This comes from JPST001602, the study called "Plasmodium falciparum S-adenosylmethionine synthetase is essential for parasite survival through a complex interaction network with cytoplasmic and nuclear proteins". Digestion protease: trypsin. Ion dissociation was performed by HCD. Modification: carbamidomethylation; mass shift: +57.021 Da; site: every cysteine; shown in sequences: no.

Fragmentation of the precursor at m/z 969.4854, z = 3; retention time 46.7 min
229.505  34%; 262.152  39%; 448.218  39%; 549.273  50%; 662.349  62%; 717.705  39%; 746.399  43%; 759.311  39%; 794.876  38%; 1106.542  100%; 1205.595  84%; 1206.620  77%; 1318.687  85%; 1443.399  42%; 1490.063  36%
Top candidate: MTLPCDCLLLTGNVLVDESLLTGESR [90%]
Mods: only the fixed ones
Calculated monoisotopic mass: 2905.4235 Da
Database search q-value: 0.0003
Observed mass: 2905.434 Da
Peak annotations:
y10: 1106.542
y12: 1318.687
y11: 1205.595
y6: 662.349
y5: 549.273
y4: 448.218
y2: 262.152